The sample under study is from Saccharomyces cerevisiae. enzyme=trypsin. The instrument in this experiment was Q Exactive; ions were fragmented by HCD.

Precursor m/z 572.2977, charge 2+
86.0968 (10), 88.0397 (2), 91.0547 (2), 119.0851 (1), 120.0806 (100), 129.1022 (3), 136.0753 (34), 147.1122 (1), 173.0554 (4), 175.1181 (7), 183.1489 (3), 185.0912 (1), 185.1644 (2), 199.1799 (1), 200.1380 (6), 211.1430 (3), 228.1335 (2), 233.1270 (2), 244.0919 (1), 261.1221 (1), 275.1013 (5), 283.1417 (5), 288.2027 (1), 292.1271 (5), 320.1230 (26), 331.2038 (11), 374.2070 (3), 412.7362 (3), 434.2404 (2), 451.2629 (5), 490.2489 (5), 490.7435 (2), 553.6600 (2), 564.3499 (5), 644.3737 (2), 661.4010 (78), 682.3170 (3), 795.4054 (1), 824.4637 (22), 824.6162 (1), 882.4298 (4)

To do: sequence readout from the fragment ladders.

With m/z 572.2977 and charge 2+, the precursor has a neutral mass of 1142.581 Da.

The y-ion series, read from the C-terminus, with a start of 19.018 (water plus a proton):
y1 175.1181: +156.1003 = R
y2 288.2027: +113.0846 = L/I
y3 451.2629: +163.0602 = Y
y4 564.3499: +113.0870 = L/I
y5 661.4010: +97.0511 = P
y6 824.4637: +163.0627 = Y
From the last y ion to the intact peptide (MH+): 319.12 = residues not identified by this step

Reading the b ions from the N-terminus, with a proton (1.007) as the start:
b2 173.0554: +172.0481 = a gap that could be D + G
b3 320.1230: +147.0676 = F

Sequence with mass gaps: [172.0481]FYPLYLR. L = Leu or Ile.

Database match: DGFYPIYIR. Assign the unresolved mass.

The gap of 172.0481 is DG, calculated 172.048.
Its calculated mass is 1142.576 Da, and the precursor gives 1142.581.

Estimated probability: 0.99
What each peak is: 175.1181 y1+ | 288.2027 y2+ | 451.2629 y3+ | 564.3499 y4+ | 661.4010 y5+ | 331.2038 y5++ | 824.4637 y6+ | 412.7362 y6++ | 173.0554 b2+ | 320.1230 b3+ | 434.2404 y3-NH3+ | 644.3737 y5-NH3+ | 88.0397 a1+ | 292.1271 a3+ | 183.1489 PI-CO internal | 211.1430 PI internal | 233.1270 YP-CO internal | 261.1221 YP internal | 374.2070 YPI internal | 86.0968 imm. L/I | 120.0806 imm. F | 136.0753 imm. Y